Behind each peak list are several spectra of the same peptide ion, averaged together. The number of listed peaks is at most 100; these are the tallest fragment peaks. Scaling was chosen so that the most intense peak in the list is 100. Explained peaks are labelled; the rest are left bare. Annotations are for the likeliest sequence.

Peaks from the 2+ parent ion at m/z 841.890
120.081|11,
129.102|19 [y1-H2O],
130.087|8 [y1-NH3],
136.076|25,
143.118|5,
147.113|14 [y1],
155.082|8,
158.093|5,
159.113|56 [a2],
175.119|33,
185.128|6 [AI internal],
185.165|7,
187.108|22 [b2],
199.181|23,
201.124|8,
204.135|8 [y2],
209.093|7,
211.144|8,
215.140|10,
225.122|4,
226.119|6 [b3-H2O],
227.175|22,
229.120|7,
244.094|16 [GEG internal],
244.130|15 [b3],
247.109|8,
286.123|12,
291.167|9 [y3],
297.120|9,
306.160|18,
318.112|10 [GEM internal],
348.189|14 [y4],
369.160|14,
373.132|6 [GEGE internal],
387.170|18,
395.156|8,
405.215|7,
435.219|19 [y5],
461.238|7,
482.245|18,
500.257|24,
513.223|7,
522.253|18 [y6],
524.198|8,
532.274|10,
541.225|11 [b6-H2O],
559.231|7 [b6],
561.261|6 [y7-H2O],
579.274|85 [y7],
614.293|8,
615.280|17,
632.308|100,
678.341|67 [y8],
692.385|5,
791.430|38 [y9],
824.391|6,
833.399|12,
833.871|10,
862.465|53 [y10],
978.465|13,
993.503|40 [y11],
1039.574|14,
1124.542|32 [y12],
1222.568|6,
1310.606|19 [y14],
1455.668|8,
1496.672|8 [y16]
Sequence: SVGEGEMMAIVGSSGSGK (confidence 0.99)
Formula: C67H115N19O27S2
Calculated mass: 1681.7651 Da
Explained intensity: 53%
Protein's organism: Escherichia coli
Stretches of unproven order: S1-V2, G5-E6

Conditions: organism=Escherichia coli. Peptide fragmentation: HCD.